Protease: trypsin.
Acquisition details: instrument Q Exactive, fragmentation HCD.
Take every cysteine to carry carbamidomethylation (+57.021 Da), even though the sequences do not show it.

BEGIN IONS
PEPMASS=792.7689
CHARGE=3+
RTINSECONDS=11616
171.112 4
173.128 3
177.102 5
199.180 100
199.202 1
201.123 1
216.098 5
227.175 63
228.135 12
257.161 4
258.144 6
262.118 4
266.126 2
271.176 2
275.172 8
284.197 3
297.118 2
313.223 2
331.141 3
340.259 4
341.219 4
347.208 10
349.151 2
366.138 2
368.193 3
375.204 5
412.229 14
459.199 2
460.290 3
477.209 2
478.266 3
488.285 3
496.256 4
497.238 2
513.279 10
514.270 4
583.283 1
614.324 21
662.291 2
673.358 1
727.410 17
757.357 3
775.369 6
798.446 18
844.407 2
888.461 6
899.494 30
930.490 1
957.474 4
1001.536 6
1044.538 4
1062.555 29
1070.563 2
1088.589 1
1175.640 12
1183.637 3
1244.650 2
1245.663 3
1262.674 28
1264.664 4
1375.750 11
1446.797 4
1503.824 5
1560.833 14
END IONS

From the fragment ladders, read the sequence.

The 3+ precursor ion, m/z 792.7689, has neutral mass 2375.285 Da.

The y ladder begins at 19.018 (water plus a proton) and is read from the C-terminus:
y2 275.172: +256.154 = a gap that may be K + Q (this step gives no order)
y3 412.229: +137.057 = H
y4 513.279: +101.050 = T
y5 614.324: +101.045 = T
y6 727.410: +113.086 = L/I
y7 798.446: +71.036 = A
y8 899.494: +101.048 = T
y9 1062.555: +163.061 = Y
y10 1175.640: +113.085 = L/I
y11 1262.674: +87.034 = S
y12 1375.750: +113.076 = L/I
y13 1446.797: +71.047 = A
y14 1503.824: +57.027 = G
y15 1560.833: +57.009 = G
MH+ exceeds the last y ion by 815.46, corresponding to unidentified residues

b ions: N-terminus first, starting mass one proton (1.007):
b2 227.175: +226.168 = a mass that would fit L/I + L/I
b3 340.259: +113.084 = L/I
b ion 1001.536: +661.277 = unidentified residues

The complement of y 1560.833 lies 476.21 from b 340.259: unidentified residues

Result: (226.168 Da)L(476.21 Da)GGALSLYTALTTH(256.154 Da), incomplete where a mass is shown. Each L may be isoleucine.

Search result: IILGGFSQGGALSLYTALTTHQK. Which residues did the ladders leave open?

- II: calculated 226.168, observed 226.168
- GGFSQ: calculated 476.202, observed 476.21
- QK: calculated 256.154, observed 256.154
The whole peptide comes to 2375.285 Da, against 2375.285 measured.

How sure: 99%
Ions assigned:
171.112  int LG
173.128  int LS-CO
199.180  a2
201.123  int LS
216.098  int SQ
227.175  b2
228.135  int LGG
257.161  y2-H2O
258.144  y2-NH3
262.118  int GGF
266.126  int HQ
275.172  y2
284.197  int ILG
340.259  b3
341.219  int ILGG
349.151  int GGFS
375.204  int LGGF
412.229  y3
496.256  y4-NH3
513.279  y4
614.324  y5
727.410  y6
798.446  y7
888.461  y17 2+
899.494  y8
1001.536  b11
1044.538  y9-H2O
1062.555  y9
1175.640  y10
1183.637  b13-H2O
1244.650  y11-H2O
1262.674  y11
1375.750  y12
1446.797  y13
1503.824  y14
1560.833  y15